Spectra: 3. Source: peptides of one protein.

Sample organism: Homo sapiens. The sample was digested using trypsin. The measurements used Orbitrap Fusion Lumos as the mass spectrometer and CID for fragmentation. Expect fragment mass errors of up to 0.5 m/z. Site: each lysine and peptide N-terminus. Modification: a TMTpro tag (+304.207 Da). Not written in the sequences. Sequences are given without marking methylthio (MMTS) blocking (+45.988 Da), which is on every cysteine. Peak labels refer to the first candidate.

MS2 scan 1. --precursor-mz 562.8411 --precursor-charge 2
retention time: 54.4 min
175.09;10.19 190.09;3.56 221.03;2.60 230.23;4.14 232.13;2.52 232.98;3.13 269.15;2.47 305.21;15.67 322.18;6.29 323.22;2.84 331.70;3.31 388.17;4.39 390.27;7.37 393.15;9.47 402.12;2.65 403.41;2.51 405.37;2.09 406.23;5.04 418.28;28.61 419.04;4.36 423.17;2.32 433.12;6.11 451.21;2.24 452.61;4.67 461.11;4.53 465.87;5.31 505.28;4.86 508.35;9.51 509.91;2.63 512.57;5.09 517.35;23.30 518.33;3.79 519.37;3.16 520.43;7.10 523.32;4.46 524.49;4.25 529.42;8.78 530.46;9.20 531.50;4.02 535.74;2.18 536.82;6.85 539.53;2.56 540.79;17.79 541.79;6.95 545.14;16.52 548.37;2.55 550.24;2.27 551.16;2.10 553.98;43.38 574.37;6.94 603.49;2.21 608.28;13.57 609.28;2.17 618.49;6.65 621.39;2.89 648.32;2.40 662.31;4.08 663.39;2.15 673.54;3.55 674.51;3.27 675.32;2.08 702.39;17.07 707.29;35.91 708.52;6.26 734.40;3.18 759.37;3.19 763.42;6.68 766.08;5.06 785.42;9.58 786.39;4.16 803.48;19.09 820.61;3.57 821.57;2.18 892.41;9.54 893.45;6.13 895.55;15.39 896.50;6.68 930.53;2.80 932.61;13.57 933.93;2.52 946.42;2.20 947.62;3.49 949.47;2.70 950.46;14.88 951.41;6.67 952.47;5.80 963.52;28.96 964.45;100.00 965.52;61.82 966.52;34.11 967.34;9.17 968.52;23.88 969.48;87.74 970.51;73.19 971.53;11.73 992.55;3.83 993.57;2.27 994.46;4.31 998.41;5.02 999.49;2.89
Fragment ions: y1 (175.09), y2 (322.18), a1 (390.27), y3-NH3 (406.23), b1 (418.28), y3 (423.17), b2 (517.35), b2 isotope (518.33), prec-H2O^2 (553.98), b3 (574.37), y5 (608.28), y5 isotope (609.28), b4 (702.39), y6 (707.29), b5-H2O (785.42), b5 (803.48), b6-H2O (932.61), b6 (950.46), b6 isotope (951.41)
Peptide call: LVGQTFR
Match probability: 0.99
Competing matches: none

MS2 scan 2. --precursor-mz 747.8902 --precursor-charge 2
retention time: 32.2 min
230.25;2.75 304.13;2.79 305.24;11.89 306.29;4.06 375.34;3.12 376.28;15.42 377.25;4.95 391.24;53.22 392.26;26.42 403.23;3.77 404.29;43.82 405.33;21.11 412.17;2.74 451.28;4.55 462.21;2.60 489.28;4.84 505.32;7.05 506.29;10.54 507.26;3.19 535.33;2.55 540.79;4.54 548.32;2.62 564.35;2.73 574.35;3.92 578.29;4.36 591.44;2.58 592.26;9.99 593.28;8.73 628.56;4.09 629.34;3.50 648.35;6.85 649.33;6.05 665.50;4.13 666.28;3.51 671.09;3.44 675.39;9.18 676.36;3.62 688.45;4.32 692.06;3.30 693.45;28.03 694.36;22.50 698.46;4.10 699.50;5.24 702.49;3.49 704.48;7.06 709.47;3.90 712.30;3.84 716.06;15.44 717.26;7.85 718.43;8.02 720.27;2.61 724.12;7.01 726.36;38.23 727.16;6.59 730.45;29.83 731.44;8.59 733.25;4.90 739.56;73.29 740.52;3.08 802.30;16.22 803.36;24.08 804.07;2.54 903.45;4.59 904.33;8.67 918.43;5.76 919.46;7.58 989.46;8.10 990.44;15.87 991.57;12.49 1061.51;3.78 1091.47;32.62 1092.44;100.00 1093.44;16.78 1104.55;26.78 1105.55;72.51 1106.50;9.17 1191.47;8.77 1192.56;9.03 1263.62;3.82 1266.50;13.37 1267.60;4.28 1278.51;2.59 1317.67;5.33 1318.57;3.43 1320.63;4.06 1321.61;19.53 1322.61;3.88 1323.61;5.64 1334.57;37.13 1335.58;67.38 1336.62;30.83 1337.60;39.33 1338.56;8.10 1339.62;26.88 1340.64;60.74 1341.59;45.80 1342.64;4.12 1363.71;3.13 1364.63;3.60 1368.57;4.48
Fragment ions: y2 (304.13), a1 (376.28), y3 (391.24), b1 (404.29), y4-NH3 (489.28), b2 (505.32), y4 (506.29), y4 isotope (507.26), a3 (564.35), b3-H2O (574.35), b3 (592.26), a4 (665.50), b4-H2O (675.39), b4 (693.45), y7 (802.30), y8 (903.45), b6 (918.43), b7 (989.46), y9 (990.44), y9 isotope (991.57), y10 (1091.47), b8 (1104.55), b9 (1191.47), b10 (1320.63)
Peptide call: VTSTPQADSER
Match probability: 0.99
Competing matches: none

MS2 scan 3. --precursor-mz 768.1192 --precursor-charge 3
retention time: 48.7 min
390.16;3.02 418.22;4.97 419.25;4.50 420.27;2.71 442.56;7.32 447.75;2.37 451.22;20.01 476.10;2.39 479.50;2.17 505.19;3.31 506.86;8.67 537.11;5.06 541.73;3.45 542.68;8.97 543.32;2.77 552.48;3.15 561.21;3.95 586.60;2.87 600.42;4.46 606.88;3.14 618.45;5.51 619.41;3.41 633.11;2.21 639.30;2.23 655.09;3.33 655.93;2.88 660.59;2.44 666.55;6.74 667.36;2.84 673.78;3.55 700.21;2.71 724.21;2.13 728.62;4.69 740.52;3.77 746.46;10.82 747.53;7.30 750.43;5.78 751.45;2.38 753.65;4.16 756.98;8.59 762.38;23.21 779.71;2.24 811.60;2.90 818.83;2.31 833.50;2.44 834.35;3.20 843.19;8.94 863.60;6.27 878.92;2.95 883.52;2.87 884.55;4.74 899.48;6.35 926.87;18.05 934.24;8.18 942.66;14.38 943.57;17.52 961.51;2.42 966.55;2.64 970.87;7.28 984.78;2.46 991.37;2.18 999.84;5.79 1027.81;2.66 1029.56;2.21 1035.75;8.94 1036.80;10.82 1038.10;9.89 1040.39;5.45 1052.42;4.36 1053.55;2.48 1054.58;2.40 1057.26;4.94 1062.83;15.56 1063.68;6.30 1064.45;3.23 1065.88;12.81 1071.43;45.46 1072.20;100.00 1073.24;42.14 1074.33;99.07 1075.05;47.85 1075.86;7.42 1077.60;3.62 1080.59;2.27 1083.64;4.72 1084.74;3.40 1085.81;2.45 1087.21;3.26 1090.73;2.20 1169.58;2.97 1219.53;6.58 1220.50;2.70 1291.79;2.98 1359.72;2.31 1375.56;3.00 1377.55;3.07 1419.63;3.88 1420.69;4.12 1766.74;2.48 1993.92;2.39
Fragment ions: b1 (418.22), y1 (451.22), b2 (505.19), y3^2 (506.86), y4^2 (542.68), b3 (618.45), b4 (746.46), prec-H2O^3 (762.38), b5 (833.50), y9^2 (843.19), y2 (883.52), y10^2 (899.48), b11^2 (926.87), y11-H2O^2 (934.24), b6 (961.51), y4-H2O (1065.88), y4 (1083.64), y4 isotope (1084.74), b7 (1090.73), b8 (1219.53), b8 isotope (1220.50), b10 (1419.63), b10 isotope (1420.69)
Peptide call: ISLQSQEEAEKK
Match probability: 0.99
Competing matches: none

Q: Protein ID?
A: NHS-like protein 2 (NHSL2, Q5HYW2).

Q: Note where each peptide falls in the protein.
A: LVGQTFR (157-163), ISLQSQEEAEKK (985-996), VTSTPQADSER (1059-1069).

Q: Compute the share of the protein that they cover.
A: 30 of 1225 residues, which is 2%.